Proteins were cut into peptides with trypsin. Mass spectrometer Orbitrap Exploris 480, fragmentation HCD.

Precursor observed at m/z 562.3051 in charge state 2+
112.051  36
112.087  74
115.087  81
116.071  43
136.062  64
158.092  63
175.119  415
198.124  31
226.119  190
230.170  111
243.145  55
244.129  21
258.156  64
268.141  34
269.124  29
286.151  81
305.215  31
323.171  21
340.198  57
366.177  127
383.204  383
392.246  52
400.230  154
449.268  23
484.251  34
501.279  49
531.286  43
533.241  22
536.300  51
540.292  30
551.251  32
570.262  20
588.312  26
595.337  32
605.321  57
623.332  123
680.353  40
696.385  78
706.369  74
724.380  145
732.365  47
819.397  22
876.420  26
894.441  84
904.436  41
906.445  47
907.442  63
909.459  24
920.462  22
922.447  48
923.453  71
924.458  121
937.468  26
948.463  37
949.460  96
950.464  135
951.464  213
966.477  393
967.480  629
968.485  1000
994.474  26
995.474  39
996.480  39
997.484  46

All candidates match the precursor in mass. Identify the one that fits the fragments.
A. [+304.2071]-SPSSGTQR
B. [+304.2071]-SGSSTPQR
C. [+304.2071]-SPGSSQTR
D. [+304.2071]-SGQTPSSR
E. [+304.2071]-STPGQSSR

(B)
The b and y ion matches total 3 for A, 10 for B, 3 for C, 4 for D and 3 for E.

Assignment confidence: almost certain, 99%
What each peak is: 175.119: y1, 400.230: y3, 501.279: y4, 588.312: y5, 732.365: y7, 392.246: b1, 449.268: b2, 536.300: b3, 623.332: b4, 724.380: b5, 158.092: y1-NH3, 286.151: y2-NH3, 383.204: y3-NH3, 484.251: y4-NH3, 605.321: b4-H2O, 706.369: b5-H2O, 595.337: a4, 696.385: a5, 112.087: R-NH3 immonium, 305.215: tag ion